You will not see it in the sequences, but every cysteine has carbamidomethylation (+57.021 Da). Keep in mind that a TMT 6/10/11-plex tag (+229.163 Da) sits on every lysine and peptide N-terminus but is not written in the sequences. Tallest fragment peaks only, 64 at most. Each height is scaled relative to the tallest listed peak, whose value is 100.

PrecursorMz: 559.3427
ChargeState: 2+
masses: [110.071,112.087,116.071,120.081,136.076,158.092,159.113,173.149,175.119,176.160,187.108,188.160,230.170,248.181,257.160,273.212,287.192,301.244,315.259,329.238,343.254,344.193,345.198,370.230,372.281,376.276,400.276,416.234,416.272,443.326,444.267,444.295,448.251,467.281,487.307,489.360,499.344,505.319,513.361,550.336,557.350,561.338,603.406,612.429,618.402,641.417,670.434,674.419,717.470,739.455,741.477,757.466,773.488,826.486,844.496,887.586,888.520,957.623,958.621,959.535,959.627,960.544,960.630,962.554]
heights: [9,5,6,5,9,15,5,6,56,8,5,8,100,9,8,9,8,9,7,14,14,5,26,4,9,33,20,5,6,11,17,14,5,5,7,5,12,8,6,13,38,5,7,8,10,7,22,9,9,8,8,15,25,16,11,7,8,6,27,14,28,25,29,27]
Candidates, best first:
  DVLLSSVR: 0.99
Chemical formula: C46[13C]4H89N12[15N]O15; Theoretical neutral mass: 1116.6706 Da; Mass error: +0.3 ppm; Intensity explained: 45%; Bonds covered: 7 of 7; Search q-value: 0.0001; From protein: Phosducin-like protein 3 (Pdcl3, Q4KLJ8); Protein positions: 219-226; Species: Rattus norvegicus; Precursor neutral mass: 1116.671 Da; Order taken from the database: none
Peak identities:
- cleaved tag, 230.170
- y1, 175.119
- b3, 557.350
- b1, 345.198
- y7, 773.488
- b4, 670.434
- b2, 444.267
- b6-18, 826.486
- b5, 757.466
- y1-17, 158.092
- precursor-18(2+), 550.336
- b6, 844.496
- y6, 674.419
- b5-18, 739.455
- y2-17, 257.160
- a2, 416.272
- y4, 448.251
- y5, 561.338
- y3-17, 344.193
- immonium R-17, 112.087

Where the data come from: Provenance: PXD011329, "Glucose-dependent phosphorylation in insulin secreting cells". Sample origin: Rattus norvegicus. Sample details: strain: INS-1E; material: cell lysate; medium: Krebs-Ringer bicarbonate HEPES buffer; multiplexed conditions: high glucose 16.7 mM and low glucose 2.5 mM at 5, 30 and 60 min. Digest: trypsin. The instrument was LTQ Orbitrap Elite.